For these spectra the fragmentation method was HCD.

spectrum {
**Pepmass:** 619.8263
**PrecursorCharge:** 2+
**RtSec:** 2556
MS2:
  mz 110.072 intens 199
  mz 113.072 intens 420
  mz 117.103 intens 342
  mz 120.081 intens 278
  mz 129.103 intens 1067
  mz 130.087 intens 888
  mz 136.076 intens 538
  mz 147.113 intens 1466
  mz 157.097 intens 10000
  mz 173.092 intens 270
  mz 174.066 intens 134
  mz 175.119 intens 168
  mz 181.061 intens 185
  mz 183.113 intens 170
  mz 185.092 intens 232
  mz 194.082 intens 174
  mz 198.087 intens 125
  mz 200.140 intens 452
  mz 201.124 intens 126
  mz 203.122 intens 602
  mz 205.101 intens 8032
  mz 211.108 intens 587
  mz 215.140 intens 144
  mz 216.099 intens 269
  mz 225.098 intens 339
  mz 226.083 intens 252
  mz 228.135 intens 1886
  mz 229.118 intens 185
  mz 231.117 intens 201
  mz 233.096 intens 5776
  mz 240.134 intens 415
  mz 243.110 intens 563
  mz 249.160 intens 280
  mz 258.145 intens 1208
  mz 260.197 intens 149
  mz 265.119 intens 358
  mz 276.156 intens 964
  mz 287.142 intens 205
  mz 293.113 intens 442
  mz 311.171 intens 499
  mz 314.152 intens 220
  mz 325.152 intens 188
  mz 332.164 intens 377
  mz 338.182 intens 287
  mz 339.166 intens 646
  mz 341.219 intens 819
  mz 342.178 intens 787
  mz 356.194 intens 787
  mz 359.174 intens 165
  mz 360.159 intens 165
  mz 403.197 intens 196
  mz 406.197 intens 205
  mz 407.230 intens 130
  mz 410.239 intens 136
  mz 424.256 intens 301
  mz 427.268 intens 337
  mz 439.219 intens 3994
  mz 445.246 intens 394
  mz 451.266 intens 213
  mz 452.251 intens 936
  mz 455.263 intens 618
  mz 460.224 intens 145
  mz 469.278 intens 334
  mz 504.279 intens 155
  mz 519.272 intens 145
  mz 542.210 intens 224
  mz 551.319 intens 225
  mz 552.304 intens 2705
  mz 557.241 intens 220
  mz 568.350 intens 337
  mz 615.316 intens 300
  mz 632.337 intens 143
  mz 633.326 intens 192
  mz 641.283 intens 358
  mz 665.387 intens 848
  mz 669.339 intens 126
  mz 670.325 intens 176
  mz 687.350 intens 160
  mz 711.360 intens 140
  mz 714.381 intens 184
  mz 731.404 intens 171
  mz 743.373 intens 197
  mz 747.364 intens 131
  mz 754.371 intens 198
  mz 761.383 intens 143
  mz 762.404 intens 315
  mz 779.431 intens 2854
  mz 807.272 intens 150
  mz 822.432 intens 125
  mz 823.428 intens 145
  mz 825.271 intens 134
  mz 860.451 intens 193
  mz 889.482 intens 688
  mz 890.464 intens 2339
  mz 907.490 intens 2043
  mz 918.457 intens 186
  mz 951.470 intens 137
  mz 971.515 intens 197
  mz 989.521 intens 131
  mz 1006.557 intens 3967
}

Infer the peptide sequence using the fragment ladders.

Taking the precursor at m/z 619.8263 with its charge of 2+, we get a neutral mass of 1237.638 Da.

y series, read from the C-terminus, starting from water plus a proton (19.018):
y1 147.113: +128.095 = K
y2 276.156: +129.043 = E
y3 439.219: +163.063 = Y
y4 552.304: +113.085 = L/I
y5 665.387: +113.083 = L/I
y6 779.431: +114.044 = N
y7 907.490: +128.059 = Q
y8 1006.557: +99.067 = V
The gap from the last y ion to the whole peptide (MH+) is 232.09, which corresponds to possibly M + T (order not shown)

The b-ion series, read from the N-terminus, with a start of 1.007 (one proton):
b2 233.096: +232.089 = possibly M + T (order not shown)
b3 332.164: +99.068 = V
b4 460.224: +128.060 = Q
b6 687.350: +227.126 = possibly A + R, or L/I + N, or Q + V (order not shown)

Sequence with mass gaps: [gap 232.089]VQNLLYEK. L is written for L/I.

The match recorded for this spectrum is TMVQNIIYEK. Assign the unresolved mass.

232.089 = TM (calculated 232.088)
Its calculated mass is 1237.638 Da, and the precursor gives 1237.638.

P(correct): 99%
Peak annotations:
- y1-18, 129.103
- y1-17, 130.087
- imm(Y), 136.076
- y1, 147.113
- int. VQ-28, 200.140
- int. MV-28, 203.122
- a2, 205.101
- int. VQ, 228.135
- int. MV, 231.117
- b2, 233.096
- int. QN, 243.110
- y2-18, 258.145
- int. YE-28, 265.119
- y2, 276.156
- int. YE, 293.113
- b3-18, 314.152
- b3, 332.164
- int. NII, 341.219
- int. VQN, 342.178
- int. QNI, 356.194
- int. MVQ, 359.174
- int. IYE, 406.197
- y3, 439.219
- y7-18^2, 445.246
- int. VQNI, 455.263
- b4, 460.224
- int. QNII, 469.278
- int. NIIY, 504.279
- y4, 552.304
- b5-17, 557.241
- y5, 665.387
- b6-18, 669.339
- b6-17, 670.325
- b6, 687.350
- y6-17, 762.404
- y6, 779.431
- y7-18, 889.482
- y7-17, 890.464
- y7, 907.490
- y8, 1006.557